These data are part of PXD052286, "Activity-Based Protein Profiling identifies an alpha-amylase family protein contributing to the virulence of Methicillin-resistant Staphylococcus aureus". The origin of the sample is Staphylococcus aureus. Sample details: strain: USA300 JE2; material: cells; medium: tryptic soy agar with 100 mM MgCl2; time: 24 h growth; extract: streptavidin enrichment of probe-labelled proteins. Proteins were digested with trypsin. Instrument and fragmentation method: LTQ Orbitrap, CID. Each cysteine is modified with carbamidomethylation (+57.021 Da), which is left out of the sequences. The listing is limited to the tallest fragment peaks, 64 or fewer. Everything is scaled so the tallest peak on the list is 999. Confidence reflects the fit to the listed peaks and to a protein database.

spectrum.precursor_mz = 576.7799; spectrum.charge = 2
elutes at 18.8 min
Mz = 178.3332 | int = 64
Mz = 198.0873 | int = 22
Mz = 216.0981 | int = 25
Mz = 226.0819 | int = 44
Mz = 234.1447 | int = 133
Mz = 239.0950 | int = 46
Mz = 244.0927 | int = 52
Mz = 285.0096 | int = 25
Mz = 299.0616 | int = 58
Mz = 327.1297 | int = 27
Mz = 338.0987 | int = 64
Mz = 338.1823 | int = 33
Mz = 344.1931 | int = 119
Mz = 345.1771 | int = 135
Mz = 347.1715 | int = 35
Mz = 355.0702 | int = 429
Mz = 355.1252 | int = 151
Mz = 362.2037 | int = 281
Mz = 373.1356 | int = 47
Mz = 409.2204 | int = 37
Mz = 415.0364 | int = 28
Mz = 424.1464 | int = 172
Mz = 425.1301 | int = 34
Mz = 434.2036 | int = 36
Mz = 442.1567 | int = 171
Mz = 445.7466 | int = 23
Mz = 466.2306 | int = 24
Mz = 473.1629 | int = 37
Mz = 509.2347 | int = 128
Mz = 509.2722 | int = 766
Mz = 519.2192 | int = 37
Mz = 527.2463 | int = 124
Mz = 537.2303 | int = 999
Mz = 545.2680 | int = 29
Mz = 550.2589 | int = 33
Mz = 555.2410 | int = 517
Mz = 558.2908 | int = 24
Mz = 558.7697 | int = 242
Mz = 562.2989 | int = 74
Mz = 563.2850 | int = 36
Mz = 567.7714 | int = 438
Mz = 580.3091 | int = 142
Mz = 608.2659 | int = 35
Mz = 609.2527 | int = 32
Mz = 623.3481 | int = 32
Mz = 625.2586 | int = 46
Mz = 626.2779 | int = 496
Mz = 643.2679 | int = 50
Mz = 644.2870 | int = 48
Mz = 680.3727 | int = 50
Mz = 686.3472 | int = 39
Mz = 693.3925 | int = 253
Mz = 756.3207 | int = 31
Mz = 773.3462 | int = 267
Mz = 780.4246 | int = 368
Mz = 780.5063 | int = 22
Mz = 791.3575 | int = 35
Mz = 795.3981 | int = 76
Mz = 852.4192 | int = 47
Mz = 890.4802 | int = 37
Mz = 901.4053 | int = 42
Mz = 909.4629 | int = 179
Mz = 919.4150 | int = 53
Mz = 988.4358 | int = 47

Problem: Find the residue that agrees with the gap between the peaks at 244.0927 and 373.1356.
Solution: Subtraction gives 129.0429, which matches the residue mass of glutamate (E) (129.0426).

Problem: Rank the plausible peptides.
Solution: ENESIAFQSK (secure, 99%)

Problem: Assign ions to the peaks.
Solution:
- 234.14: y2
- 362.20: y3
- 509.27: y4
- 580.31: y5
- 693.39: y6
- 780.42: y7
- 909.46: y8
- 244.09: b2
- 373.14: b3
- 644.29: b6
- 791.36: b7
- 919.42: b8
- 344.19: y3-H2O
- 345.18: y3-NH3
- 562.30: y5-H2O
- 563.29: y5-NH3
- 226.08: b2-H2O
- 355.13: b3-H2O
- 442.16: b4-H2O
- 555.24: b5-H2O
- 626.28: b6-H2O
- 773.35: b7-H2O
- 901.41: b8-H2O
- 988.44: b9-H2O
- 216.10: a2
- 567.77: precursor-H2O^2
- 347.17: int(AFQ)
- 434.20: int(AFQS)